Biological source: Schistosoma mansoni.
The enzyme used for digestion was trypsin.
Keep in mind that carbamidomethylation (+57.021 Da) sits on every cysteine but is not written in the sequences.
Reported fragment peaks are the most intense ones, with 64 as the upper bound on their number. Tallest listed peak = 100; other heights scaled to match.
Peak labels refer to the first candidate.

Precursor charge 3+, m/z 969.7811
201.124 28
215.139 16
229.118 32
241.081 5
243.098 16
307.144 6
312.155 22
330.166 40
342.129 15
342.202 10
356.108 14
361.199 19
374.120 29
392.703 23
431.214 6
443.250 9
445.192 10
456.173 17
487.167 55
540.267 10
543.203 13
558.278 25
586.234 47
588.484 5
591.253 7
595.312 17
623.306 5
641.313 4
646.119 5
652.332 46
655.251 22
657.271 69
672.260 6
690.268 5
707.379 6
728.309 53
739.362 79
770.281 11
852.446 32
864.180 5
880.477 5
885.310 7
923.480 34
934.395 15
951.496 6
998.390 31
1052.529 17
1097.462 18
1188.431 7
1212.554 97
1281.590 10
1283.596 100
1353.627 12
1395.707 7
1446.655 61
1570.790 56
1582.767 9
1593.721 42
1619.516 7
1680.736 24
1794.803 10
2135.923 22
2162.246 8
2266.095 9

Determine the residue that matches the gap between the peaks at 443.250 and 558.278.
The match is aspartate (D): gap 115.028, residue mass 115.027.

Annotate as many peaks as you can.
361.199 y2 | 595.312 y4 | 652.332 y5 | 739.362 y6 | 852.446 y7 | 923.480 y8 | 1052.529 y9 | 1212.554 y10 | 1283.596 y11 | 1446.655 y12 | 1593.721 y13 | 1794.803 y15 | 2135.923 y18 | 229.118 b2 | 342.202 b3 | 443.250 b4 | 558.278 b5 | 540.267 b5-H2O | 201.124 a2 | 215.139 IT internal | 312.155 DIT-H2O internal | 330.166 DIT internal | 342.129 PED internal | 431.214 TDLT internal | 445.192 DITD internal | 456.173 PEDN internal | 543.203 PEDNS internal | 690.268 PEDNSF internal

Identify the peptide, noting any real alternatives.
LDITDLTPEDNSFYACEALSGPHWR
Confidence: confident
Other possibilities: -

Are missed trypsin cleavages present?
No.

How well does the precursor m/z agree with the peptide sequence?
The theoretical value, m/z 969.7800, yields a relative error of +1.2 ppm.

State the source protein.
Ig-like domain-containing protein (A0A3Q0KRS0), residues 751 to 775.

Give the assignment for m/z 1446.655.
m/z 1446.655 is due to y12, that is, the last 12 residues (YACEALSGPHWR), charge 1+.